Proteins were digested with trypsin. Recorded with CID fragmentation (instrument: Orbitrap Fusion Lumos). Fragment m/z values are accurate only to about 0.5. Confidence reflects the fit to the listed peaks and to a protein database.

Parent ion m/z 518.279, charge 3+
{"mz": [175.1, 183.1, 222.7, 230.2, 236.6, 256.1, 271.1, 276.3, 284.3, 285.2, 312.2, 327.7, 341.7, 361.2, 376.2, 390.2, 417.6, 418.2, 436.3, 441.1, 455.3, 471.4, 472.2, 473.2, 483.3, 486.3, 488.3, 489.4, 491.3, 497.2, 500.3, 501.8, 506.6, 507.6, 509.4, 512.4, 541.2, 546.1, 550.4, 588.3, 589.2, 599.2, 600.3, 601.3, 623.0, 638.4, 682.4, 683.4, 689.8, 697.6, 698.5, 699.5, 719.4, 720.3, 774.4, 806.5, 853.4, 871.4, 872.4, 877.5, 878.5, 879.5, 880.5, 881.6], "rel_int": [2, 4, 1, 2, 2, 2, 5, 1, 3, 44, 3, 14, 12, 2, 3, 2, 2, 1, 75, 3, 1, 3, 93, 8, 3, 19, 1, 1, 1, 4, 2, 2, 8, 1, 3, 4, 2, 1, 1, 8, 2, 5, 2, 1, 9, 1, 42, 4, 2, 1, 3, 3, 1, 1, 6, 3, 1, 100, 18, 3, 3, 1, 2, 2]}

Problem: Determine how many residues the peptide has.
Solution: 11 residues.

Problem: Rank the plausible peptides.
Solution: (+229.16)-GGQPLPWFEHR - 0.99

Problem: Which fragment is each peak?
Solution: b4++ or y6-H2O+++ = 285.2, y2 = 312.2, b5++ = 341.7, b6++ = 390.2, y6++ = 436.3, y3 = 441.1, b3 = 472.2, b3 iso1 = 473.2, b7++ = 483.3, y4 = 588.3, y4 iso1 = 589.2, b5 = 682.4, b5 iso1 = 683.4, b10++ = 689.8, y5 = 774.4, y6 = 871.4, y6 iso1 = 872.4

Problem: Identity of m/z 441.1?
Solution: The annotation at m/z 441.1 is y3, which stands for the last 3 residues (EHR), charge 1+.

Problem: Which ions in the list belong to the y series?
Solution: y2, y3, y4, y5 and y6.

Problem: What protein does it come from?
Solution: Gametogenetin-binding protein 2 (GGNBP2, Q9H3C7), residues 591 to 601.